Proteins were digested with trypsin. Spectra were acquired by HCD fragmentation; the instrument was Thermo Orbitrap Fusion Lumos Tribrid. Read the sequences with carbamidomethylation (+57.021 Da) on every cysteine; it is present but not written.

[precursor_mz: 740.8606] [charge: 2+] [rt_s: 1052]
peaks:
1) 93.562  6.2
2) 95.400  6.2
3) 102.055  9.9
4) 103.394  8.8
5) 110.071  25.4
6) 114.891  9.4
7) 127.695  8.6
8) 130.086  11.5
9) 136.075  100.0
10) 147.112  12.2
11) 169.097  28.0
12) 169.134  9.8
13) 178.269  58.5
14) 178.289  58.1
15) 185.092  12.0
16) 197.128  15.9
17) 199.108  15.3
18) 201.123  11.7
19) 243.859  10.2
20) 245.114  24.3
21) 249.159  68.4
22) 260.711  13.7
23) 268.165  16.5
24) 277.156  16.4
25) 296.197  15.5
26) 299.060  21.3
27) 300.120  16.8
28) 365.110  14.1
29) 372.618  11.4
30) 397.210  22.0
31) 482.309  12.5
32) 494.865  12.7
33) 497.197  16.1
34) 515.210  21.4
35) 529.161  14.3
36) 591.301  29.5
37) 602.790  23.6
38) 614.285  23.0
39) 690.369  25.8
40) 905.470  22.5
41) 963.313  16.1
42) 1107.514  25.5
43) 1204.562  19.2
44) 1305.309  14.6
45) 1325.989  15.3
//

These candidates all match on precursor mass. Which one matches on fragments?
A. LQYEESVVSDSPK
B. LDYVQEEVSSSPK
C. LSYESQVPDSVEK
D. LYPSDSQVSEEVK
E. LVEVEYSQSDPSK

The answer is D. Matched b and y ions per candidate: 1 for A, 1 for B, 2 for C, 8 for D and 1 for E.

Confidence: very strong
Assignments: immonium E = 102.055; y1-NH3 = 130.086; immonium Y = 136.075; y1 = 147.112; a2 = 249.159; b2 = 277.156; int. PSD = 300.120; int. PSDSQ = 515.210; y5 = 591.301; y11 2+ = 602.790; y6 = 690.369; y8 = 905.470; y10 = 1107.514; y11 = 1204.562